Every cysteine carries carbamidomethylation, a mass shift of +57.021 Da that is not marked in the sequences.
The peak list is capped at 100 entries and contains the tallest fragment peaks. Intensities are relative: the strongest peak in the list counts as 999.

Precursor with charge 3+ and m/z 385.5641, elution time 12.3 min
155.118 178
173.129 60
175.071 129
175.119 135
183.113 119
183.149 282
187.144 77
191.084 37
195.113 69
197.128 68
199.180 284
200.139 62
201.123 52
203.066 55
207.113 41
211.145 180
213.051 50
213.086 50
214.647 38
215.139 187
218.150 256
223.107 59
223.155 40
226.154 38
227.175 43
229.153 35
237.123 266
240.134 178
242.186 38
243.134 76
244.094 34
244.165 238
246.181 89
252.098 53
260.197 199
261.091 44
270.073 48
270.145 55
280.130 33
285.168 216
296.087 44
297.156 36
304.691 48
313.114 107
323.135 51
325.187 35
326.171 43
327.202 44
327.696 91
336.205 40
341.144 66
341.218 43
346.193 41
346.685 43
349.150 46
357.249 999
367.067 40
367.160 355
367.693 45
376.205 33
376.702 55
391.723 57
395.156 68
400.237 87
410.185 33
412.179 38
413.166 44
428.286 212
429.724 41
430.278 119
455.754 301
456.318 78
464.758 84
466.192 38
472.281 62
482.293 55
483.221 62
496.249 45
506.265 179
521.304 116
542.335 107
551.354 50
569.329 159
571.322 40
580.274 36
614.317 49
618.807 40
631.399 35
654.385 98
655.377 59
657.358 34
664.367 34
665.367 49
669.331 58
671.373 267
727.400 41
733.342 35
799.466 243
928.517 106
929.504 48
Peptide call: IIEKENPIAK
Posterior probability: 0.99
Mods: none
Formula: C52H91N13O16
Mass error: -0.2 ppm
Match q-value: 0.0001
Precursor neutral mass: 1153.670 Da
Fragment matches: 199.180 a(2); 200.139 y(2)-H2O; 201.123 y(2)-NH3; 214.647 y(4)^2; 218.150 y(2); 227.175 b(2); 323.135 int(ENP-H2O); 325.187 int(NPI); 341.144 int(ENP); 391.723 y(7)-NH3^2; 400.237 y(7)^2; 428.286 y(4); 455.754 y(8)-H2O^2; 464.758 y(8)^2; 521.304 y(9)^2; 542.335 y(5); 671.373 y(6); 727.400 b(6); 799.466 y(7); 928.517 y(8)

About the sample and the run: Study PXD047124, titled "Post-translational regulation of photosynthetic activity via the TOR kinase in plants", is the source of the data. Taxon: Nicotiana benthamiana. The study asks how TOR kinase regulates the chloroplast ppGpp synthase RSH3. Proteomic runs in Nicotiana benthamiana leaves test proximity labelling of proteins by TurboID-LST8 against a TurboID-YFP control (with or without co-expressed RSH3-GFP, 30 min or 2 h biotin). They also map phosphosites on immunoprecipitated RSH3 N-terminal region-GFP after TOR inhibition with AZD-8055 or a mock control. Protease for the digest: trypsin. Precursors were fragmented using HCD; instrument: Q Exactive.